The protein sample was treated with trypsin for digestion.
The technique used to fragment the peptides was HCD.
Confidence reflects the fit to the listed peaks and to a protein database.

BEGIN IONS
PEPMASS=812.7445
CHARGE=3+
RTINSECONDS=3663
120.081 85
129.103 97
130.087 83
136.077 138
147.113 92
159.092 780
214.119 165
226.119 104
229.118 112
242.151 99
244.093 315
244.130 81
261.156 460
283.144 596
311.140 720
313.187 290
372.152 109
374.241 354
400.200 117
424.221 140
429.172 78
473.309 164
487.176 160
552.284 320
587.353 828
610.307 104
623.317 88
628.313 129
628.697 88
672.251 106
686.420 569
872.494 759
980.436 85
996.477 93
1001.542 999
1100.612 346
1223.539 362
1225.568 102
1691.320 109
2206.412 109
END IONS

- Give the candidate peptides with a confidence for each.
  #1 YFLQANDQQDLVEWVNVLNK - almost certain

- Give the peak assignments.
  imm(F) 120.081, y1-H2O 129.103, y1-NH3 130.087, imm(Y) 136.077, y1 147.113, imm(W) 159.092, internal VN 214.119, internal DL 229.118, internal LQ 242.151, internal DQ 244.093, y2-NH3 244.130, y2 261.156, a2 283.144, b2 311.140, internal LQA 313.187, internal DQQ 372.152, y3 374.241, internal WVN 400.200, b3 424.221, internal QAND 429.172, y4 473.309, internal DQQD 487.176, b4 552.284, y5 587.353, b5 623.317, y6 686.420, y7 872.494, b8 980.436, y8 1001.542, y9 1100.612, b10 1223.539

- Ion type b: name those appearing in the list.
  b2, b3, b4, b5, b8 and b10.